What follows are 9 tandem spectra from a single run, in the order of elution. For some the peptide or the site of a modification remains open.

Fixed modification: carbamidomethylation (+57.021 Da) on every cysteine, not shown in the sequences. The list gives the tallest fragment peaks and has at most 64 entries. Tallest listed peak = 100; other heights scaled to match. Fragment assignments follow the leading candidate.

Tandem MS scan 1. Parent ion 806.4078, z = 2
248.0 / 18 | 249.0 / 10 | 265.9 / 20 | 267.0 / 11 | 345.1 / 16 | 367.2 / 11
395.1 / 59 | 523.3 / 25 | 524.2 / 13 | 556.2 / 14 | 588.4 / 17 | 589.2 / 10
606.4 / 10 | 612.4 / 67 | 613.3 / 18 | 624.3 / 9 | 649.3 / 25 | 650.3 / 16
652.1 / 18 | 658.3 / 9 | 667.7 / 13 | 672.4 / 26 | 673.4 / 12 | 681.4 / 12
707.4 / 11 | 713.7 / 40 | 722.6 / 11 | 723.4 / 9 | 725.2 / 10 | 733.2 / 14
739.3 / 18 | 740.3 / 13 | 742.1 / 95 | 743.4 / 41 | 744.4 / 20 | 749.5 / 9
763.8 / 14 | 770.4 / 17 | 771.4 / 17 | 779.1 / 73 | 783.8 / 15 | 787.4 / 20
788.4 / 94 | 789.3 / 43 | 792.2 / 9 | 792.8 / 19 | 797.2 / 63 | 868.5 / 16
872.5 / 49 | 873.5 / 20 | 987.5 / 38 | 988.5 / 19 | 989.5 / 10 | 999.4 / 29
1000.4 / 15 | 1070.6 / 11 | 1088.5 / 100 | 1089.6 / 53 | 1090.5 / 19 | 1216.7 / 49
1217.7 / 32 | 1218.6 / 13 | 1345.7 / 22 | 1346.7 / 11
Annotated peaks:
345.1 → y3
367.2 → a4
395.1 → b4
523.3 → b5
612.4 → y6
613.3 → y6+i
624.3 → b6
739.3 → b7
742.1 → y13(2+)
797.2 → p-H2O(2+)
868.5 → b8
872.5 → y8
873.5 → y8+i
987.5 → y9
988.5 → y9+i
999.4 → b9
1000.4 → b9+i
1070.6 → y10-H2O
1088.5 → y10
1089.6 → y10+i
1216.7 → y11
1217.7 → y11+i
1345.7 → y12
1346.7 → y12+i
Putative IDs:
- GAHEKTDEMPAVAVR selected as M+1	near certain, 99%

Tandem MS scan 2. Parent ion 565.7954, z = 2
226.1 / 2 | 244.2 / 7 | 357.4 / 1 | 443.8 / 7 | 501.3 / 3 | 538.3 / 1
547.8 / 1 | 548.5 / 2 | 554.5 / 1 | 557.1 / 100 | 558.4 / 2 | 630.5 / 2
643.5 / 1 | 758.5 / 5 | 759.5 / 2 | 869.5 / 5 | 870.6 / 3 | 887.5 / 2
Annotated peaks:
244.2 → y2
443.8 → y8(2+)
501.3 → b5
557.1 → p-H2O(2+)
758.5 → y7
759.5 → y7+i
887.5 → b8
Putative IDs:
- EDKGACLLPK	very likely, 85%

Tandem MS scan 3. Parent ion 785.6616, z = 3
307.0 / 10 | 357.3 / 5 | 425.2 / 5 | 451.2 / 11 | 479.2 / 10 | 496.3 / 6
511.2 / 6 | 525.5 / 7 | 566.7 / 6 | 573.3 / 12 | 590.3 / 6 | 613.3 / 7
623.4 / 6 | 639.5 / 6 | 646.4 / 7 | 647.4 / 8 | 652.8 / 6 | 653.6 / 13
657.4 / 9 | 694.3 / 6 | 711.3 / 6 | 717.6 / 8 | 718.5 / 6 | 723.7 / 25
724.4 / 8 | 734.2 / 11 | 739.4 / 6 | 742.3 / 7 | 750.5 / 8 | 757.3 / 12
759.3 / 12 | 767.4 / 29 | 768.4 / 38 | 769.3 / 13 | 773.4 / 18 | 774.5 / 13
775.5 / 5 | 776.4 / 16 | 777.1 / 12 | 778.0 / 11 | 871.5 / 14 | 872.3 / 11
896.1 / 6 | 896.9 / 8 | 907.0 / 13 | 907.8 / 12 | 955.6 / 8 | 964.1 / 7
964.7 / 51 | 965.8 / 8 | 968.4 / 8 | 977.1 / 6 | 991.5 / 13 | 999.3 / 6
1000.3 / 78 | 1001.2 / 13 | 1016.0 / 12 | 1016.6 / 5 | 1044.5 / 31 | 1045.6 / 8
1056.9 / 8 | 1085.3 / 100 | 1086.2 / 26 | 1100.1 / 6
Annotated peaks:
357.3 → b4
590.3 → y9(2+)
653.6 → b12(2+)
711.3 → y11(2+)
723.7 → y18(3+)
724.4 → b13-H2O(2+)
759.3 → y6-NH3
776.4 → y6
871.5 → y13(2+)
907.0 → y14(2+)
964.7 → y15(2+)
977.1 → b17(2+)
1000.3 → y16(2+)
1044.5 → b10-H2O
1045.6 → b10-H2O+i
1085.3 → y18(2+)
Putative IDs:
- SVGLADACCKNECNEN[Deamidated]ELDR	toss-up, 45%
- SVGLADACCKN[Deamidated]ECNENELDR	long shot, 30%
- SVGLADACCKNECN[Deamidated]ENELDR	long shot, 20%
The fragments leave the site open.

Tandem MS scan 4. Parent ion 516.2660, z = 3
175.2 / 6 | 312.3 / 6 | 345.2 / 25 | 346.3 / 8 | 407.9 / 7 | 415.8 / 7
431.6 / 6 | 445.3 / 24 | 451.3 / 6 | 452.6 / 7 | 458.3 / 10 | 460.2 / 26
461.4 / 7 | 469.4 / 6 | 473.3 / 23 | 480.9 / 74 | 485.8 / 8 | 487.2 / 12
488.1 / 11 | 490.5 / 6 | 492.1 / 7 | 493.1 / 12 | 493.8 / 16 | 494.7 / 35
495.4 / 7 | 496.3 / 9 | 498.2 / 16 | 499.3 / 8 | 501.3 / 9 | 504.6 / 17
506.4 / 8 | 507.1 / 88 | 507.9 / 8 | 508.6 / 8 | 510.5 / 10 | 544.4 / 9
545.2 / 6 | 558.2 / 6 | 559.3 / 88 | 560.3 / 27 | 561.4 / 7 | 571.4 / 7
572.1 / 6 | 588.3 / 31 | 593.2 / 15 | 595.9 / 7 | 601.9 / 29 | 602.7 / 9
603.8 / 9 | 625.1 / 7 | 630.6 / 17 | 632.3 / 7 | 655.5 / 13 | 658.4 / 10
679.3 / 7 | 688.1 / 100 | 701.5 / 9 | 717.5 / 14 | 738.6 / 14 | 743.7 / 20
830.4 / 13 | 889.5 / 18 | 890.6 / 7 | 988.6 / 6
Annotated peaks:
345.2 → y3
445.3 → b8(2+)
458.3 → y8(2+)
460.2 → y4
461.4 → y4+i
493.8 → y9(2+)
494.7 → b9(2+)
510.5 → p-H2O(3+)
544.4 → b10(2+)
559.3 → y5
560.3 → y5+i
601.9 → b11(2+)
630.6 → y11(2+)
632.3 → b6
658.4 → y6
688.1 → y12(2+)
738.6 → y13(2+)
889.5 → b8
890.6 → b8+i
988.6 → b9
Putative IDs:
- ATDCIAKEVVDPTK	near certain, 99%

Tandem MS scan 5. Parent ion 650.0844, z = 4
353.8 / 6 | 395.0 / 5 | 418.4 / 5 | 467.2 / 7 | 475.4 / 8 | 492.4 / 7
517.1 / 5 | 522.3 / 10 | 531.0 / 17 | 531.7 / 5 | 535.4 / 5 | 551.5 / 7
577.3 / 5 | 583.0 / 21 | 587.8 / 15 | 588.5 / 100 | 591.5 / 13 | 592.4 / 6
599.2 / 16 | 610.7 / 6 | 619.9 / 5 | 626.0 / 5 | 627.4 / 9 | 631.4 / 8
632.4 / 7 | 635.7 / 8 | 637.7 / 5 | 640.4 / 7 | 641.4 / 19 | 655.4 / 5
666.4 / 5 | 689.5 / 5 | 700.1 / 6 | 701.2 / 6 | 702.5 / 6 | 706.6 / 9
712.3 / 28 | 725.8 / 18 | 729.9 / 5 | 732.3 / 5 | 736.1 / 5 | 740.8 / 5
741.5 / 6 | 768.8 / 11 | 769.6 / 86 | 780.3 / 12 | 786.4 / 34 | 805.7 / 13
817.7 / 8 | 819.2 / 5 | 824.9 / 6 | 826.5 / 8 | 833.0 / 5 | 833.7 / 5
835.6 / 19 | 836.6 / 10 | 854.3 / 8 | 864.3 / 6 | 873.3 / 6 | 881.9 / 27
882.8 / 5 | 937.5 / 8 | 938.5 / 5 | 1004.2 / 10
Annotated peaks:
492.4 → b4
531.0 → b9(2+)
551.5 → y4
587.8 → b10(2+)
591.5 → b5
592.4 → b5+i
635.7 → b11-H2O(2+)
666.4 → y5
689.5 → b6-NH3
706.6 → b6
712.3 → y11(2+)
769.6 → y12(2+)
786.4 → y19(3+)
826.5 → y6
833.7 → y13(2+)
835.6 → b7
836.6 → b7+i
881.9 → y14(2+)
1004.2 → y16(2+)
Putative IDs:
- LKHLVDEPQNLIKQN[Deamidated]CDQFEK	toss-up, 45%
- LKHLVDEPQNLIKQ[Deamidated]NCDQFEK	long shot, 35%
- LKHLVDEPQN[Deamidated]LIKQNCDQFEK	long shot, 5%
- LKHLVDEPQNLIKQNCDQFEK selected as M+1	long shot, 5%

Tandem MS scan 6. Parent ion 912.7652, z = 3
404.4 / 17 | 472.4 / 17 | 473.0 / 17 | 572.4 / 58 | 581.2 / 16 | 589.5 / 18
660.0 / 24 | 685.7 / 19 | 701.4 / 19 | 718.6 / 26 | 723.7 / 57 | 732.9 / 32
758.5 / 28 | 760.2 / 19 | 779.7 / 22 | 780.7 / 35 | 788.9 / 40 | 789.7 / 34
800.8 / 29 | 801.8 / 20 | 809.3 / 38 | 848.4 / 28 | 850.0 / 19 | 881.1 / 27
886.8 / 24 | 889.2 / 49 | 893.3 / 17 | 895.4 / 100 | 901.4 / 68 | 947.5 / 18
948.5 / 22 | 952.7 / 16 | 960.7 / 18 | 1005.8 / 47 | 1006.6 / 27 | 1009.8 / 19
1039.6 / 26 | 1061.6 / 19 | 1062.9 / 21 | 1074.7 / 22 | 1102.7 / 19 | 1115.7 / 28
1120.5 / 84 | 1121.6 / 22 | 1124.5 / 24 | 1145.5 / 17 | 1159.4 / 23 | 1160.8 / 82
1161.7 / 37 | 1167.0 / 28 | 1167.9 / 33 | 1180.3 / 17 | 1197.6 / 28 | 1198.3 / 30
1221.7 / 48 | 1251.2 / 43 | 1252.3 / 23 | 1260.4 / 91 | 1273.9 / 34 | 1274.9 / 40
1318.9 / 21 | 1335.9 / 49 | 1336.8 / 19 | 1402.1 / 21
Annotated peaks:
404.4 → y3
472.4 → b5-H2O
581.2 → b11(2+)
589.5 → b6
701.4 → b13(2+) or y6-NH3
718.6 → y6
758.5 → b14(2+)
788.9 → y14(2+)
809.3 → b15(2+)
889.2 → y16(2+)
895.4 → b17(2+)
948.5 → y8
952.7 → b18(2+)
960.7 → b9
1005.8 → y9
1006.6 → y9+i
1061.6 → b10
1074.7 → y19(2+)
1102.7 → y10-H2O
1120.5 → y10
1121.6 → y10+i
1124.5 → y20(2+)
1160.8 → b11
1161.7 → b11+i
1197.6 → y21(2+)
1221.7 → y11
1260.4 → b23(2+)
1273.9 → b12
1335.9 → y12
1336.8 → y12+i
Putative IDs:
- GDVAFVKDQTVIQNTDGN[Deamidated]N[Deamidated]NEAWAK	toss-up, 50%
- GDVAFVKDQTVIQNTDGNN[Deamidated]N[Deamidated]EAWAK	long shot, 25%
- GDVAFVKDQTVIQNTDGN[Deamidated]NN[Deamidated]EAWAK	long shot, 20%
The fragments leave the site open.

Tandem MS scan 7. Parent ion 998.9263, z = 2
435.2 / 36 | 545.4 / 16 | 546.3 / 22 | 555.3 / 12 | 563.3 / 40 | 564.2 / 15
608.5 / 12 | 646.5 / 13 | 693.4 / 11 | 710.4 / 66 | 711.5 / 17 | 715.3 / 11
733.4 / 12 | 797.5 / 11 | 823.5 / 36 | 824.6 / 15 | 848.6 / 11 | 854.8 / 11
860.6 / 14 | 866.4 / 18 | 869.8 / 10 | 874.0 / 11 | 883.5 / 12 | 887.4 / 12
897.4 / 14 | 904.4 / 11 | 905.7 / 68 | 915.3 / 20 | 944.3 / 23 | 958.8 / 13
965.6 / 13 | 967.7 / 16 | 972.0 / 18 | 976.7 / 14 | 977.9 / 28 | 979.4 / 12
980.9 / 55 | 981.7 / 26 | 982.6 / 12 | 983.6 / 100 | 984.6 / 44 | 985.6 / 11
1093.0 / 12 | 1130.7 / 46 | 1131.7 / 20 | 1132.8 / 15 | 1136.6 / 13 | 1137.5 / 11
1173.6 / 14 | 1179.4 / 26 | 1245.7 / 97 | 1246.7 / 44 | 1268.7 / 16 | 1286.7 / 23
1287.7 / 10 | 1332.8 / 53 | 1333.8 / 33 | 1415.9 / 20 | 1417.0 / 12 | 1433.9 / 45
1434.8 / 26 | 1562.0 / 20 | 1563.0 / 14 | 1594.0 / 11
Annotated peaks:
435.2 → y4
545.4 → b5-H2O or y5-H2O
563.3 → y5 or b5
646.5 → b6-H2O
693.4 → y6-NH3
710.4 → y6
711.5 → y6+i
733.4 → b7-H2O
797.5 → y13(2+)
823.5 → y7
824.6 → y7+i
848.6 → b8-H2O
866.4 → b8
905.7 → y15(2+)
965.6 → y8-H2O
983.6 → y8
984.6 → y8+i
1130.7 → y9
1131.7 → y9+i
1173.6 → b10
1245.7 → y10
1246.7 → y10+i
1268.7 → b11-H2O
1286.7 → b11
1287.7 → b11+i
1332.8 → y11
1333.8 → y11+i
1433.9 → y12
1434.8 → y12+i
1594.0 → y13
Putative IDs:
- SVTDCTSN[Deamidated]FCLFQSNSK selected as M+1	very likely, 90%

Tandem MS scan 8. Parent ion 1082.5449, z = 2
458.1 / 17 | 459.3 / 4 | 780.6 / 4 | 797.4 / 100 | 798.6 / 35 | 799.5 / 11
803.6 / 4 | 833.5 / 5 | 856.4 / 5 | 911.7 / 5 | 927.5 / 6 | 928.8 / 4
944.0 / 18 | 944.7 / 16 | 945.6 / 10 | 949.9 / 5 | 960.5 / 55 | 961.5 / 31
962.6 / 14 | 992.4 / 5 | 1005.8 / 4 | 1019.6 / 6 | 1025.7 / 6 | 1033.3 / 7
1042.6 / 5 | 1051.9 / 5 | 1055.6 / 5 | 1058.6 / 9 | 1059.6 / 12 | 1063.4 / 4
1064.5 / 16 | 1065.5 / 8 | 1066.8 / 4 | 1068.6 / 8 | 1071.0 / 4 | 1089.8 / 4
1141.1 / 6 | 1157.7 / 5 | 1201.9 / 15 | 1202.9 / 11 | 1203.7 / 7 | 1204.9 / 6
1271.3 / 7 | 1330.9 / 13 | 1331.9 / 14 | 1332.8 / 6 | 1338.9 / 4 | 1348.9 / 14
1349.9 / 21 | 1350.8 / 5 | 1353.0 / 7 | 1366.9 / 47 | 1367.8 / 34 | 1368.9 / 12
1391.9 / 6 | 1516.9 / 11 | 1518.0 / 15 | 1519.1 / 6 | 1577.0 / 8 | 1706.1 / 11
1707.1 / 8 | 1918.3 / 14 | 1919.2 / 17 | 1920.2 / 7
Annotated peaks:
458.1 → y4
459.3 → y4+i
780.6 → y7-NH3
797.4 → y7
798.6 → y7+i
833.5 → b6
944.0 → y15(2+)
944.7 → b7-H2O
960.5 → y8
961.5 → y8+i
1058.6 → b8-NH3
1201.9 → y10
1202.9 → y10+i
1330.9 → y11
1338.9 → a10
1348.9 → b10-H2O
1349.9 → b10-NH3
1350.8 → b10-NH3+i
1366.9 → b10
1367.8 → b10+i
1516.9 → y12
1577.0 → b12
1706.1 → b13
1707.1 → b13+i
1918.3 → b15
1919.2 → b15+i
Putative IDs:
- YINQQWELKYPIEPDAR selected as M+1	near certain, 99%

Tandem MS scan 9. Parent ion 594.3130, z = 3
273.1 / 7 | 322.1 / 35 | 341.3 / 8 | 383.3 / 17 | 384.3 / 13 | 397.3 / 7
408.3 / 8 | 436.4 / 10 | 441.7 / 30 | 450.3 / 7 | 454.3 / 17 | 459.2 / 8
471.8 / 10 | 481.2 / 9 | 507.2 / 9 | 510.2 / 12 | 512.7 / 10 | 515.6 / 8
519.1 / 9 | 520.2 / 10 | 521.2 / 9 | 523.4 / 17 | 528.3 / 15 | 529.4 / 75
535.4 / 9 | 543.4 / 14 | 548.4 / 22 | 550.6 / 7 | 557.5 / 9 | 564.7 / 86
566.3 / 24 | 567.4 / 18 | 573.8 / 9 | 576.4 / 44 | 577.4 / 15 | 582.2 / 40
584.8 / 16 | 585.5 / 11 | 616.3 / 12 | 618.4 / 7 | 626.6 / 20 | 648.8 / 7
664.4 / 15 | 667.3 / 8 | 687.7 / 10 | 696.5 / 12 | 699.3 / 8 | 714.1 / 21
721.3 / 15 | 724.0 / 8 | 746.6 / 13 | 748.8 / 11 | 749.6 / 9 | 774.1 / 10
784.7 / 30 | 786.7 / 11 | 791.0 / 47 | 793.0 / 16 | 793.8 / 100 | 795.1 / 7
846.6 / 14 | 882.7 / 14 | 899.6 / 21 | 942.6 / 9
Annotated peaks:
341.3 → y3
450.3 → b9(2+)
454.3 → y4
543.4 → b10(2+)
564.7 → b15(3+)
664.4 → b12(2+)
696.5 → y6
721.3 → b13(2+)
791.0 → y14(2+)
846.6 → b15(2+)
899.6 → b9
Putative IDs:
- TVGGKEDVIWELLNHA	near certain, 99%

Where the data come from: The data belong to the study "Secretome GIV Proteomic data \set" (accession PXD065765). The biological source of the sample is Grouper iridovirus. Digestion enzyme: trypsin. Instrument: LTQ Orbitrap Velos, CID. Low-resolution MS/MS; allow 0.5 m/z on fragment masses.